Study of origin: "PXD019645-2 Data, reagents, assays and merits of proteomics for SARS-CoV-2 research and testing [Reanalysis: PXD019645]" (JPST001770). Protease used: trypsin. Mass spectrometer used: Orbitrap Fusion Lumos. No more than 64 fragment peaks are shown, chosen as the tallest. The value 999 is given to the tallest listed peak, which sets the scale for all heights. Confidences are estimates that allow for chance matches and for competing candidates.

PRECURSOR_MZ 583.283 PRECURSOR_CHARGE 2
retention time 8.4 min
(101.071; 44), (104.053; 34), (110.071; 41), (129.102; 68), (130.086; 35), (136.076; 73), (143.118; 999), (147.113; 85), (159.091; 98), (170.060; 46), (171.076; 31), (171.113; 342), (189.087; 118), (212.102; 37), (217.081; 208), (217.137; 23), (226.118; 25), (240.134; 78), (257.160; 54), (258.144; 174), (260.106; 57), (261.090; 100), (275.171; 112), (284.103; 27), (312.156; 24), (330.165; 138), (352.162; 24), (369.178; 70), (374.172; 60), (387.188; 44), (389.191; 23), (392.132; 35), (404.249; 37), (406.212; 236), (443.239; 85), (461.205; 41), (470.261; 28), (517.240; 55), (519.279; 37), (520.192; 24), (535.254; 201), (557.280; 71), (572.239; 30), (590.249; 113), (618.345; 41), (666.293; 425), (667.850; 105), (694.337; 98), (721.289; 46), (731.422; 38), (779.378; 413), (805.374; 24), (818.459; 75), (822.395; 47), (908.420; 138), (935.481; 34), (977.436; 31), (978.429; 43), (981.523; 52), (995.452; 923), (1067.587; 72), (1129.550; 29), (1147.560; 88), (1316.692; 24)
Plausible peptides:
- AVSEIMEMQK | confident
Molecular formula: C48H84N12O17S2; Theoretical neutral mass: 1164.5519 Da; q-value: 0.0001; Observed mass: 1164.551 Da; Residues the ladder does not order: A1-V2
Assignments:
mz,ion
147.113,y1
275.171,y2
406.212,y3
535.254,y4
666.293,y5
779.378,y6
908.420,y7
995.452,y8
171.113,b2
258.144,b3
387.188,b4
129.102,y1-H2O
130.086,y1-NH3
257.160,y2-H2O
517.240,y4-H2O
977.436,y8-H2O
978.429,y8-NH3
240.134,b3-H2O
369.178,b4-H2O
143.118,a2
189.087,SE-CO internal
217.081,SE internal
260.106,MQ internal
261.090,ME internal
312.156,SEI-H2O internal
330.165,SEI internal
374.172,EIM internal
392.132,MEM internal
461.205,SEIM internal
520.192,MEMQ internal
101.071,imm(Q)
104.053,imm(M)